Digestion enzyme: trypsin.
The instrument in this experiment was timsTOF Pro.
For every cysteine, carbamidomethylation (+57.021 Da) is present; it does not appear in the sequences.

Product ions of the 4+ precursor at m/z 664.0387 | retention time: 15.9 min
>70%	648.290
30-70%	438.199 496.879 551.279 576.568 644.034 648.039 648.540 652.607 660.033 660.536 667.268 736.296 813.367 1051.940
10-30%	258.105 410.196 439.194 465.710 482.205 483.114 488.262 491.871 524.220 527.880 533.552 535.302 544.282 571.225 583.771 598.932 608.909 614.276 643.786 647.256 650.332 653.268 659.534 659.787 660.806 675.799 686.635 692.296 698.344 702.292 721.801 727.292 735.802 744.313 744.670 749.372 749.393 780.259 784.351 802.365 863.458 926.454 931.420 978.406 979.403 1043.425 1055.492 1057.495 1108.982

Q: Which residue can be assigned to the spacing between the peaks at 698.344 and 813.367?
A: The residue mass of aspartate (D) is 115.027, which matches the gap of 115.023.

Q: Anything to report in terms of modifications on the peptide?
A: Yes, list oxidation on M21.

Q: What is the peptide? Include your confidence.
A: RSDKGEEQCQDHQELDFISGM[Oxidation]K, probability 99%

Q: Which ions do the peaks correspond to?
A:
648.29  precursor-CH4SO⁴⁺ M+1
648.54  precursor-CH4SO⁴⁺ M+2
667.27  b11²⁺
813.37  y7
576.57  b14³⁺
652.61  b16³⁺
551.28  y5
648.04  precursor-CH4SO⁴⁺
438.20  y4
660.03  precursor-NH3⁴⁺ M+1
1051.94  b17²⁺
926.45  y8
698.34  y6
978.41  b16²⁺
1055.49  y9
583.77  y10-NH3²⁺
660.81  y11²⁺
727.29  b12-NH3²⁺
533.55  b13³⁺
749.37  y7-CH4SO
1043.43  b17-NH3²⁺
802.37  b7
659.53  precursor-H2O⁴⁺
735.80  b12²⁺
784.35  b7-H2O
258.11  int. EQ
544.28  b5
659.79  precursor-NH3⁴⁺
465.71  b8²⁺
614.28  b15³⁺

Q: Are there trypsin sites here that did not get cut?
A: 2 skipped, after R1 and K4.

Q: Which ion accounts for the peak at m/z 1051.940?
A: The signal at m/z 1051.940 is annotated b17²⁺: the first 17 residues (RSDKGEEQCQDHQELDF), charge 2+.